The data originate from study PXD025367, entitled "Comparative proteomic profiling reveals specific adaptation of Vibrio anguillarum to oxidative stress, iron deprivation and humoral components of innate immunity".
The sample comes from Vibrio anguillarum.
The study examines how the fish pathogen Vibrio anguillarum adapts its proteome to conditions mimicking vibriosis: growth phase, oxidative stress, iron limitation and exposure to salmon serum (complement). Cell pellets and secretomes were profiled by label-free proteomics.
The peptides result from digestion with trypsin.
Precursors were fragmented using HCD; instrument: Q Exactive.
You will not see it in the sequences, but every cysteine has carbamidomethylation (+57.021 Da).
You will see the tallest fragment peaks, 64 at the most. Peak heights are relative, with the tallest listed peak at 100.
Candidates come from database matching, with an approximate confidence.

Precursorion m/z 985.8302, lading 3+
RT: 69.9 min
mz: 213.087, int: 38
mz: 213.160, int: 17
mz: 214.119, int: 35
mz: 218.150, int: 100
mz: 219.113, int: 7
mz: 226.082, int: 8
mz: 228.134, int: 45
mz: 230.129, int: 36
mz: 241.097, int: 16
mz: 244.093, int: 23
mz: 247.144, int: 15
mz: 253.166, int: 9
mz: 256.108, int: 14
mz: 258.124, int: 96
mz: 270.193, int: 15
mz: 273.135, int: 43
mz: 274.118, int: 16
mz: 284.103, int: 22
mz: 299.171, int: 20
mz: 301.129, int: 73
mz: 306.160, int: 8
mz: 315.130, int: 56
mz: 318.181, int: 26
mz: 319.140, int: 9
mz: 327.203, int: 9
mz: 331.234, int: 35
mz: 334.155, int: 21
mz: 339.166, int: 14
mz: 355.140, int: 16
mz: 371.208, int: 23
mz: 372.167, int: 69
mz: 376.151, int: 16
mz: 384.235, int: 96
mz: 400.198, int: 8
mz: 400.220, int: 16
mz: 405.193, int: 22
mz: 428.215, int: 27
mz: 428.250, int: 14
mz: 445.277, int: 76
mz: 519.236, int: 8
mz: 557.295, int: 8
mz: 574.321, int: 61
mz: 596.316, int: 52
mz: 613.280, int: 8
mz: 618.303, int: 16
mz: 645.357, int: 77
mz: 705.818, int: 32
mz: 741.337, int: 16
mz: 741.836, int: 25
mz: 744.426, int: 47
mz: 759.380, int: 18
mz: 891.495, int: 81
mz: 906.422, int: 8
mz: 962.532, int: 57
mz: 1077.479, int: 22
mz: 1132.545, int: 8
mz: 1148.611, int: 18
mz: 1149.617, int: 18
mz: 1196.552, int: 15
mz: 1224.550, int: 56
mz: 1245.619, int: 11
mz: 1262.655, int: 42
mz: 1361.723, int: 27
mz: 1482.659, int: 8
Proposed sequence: NLRPDYM[+15.9949]NGFWALVNWAFVAENLAK, 99%
Molecular formula: C138H199N35O36S; Theoretical neutral mass: 2954.4538 Da; Matched intensity: 92%; Bonds covered: 20 of 24; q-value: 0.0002; Observed mass: 2954.469 Da; Stretches of unproven order: N1-L2, P4-D5, N8-G9, A24-K25
Fragment annotation:
| m/z | ion |
|---|---|
| 213.09 | internal PD |
| 213.16 | internal LV |
| 214.12 | internal VN |
| 218.15 | y2 |
| 219.11 | internal AF |
| 226.08 | internal EN-H2O |
| 228.13 | b2 |
| 230.13 | internal WA-CO |
| 244.09 | internal EN |
| 247.14 | internal FV |
| 258.12 | internal WA |
| 270.19 | internal LR |
| 273.14 | internal NW-CO |
| 299.17 | internal NLA |
| 301.13 | internal NW |
| 306.16 | internal FW-CO |
| 315.13 | internal AEN |
| 318.18 | internal AFV |
| 319.14 | internal NGF |
| 327.20 | internal LVN |
| 331.23 | y3 |
| 334.16 | internal FW |
| 371.21 | internal WAL |
| 372.17 | internal NWA |
| 376.15 | internal PDY |
| 384.24 | b3 |
| 400.20 | internal VNW |
| 405.19 | internal FWA |
| 428.22 | internal AENL |
| 428.25 | y4-NH3 |
| 445.28 | y4 |
| 519.24 | internal NWAF |
| 557.30 | y5-NH3 |
| 574.32 | y5 |
| 596.32 | b5 |
| 645.36 | y6 |
| 705.82 | b11²⁺ |
| 741.34 | b12²⁺ |
| 741.84 | b12²⁺ M+1 |
| 744.43 | y7 |
| 759.38 | b6 |
| 891.50 | y8 |
| 906.42 | b7 |
| 962.53 | y9 |
| 1077.48 | b9 |
| 1148.61 | y10 |
| 1149.62 | y10 M+1 |
| 1196.55 | a10 |
| 1224.55 | b10 |
| 1245.62 | y11-NH3 |
| 1262.66 | y11 |
| 1361.72 | y12 |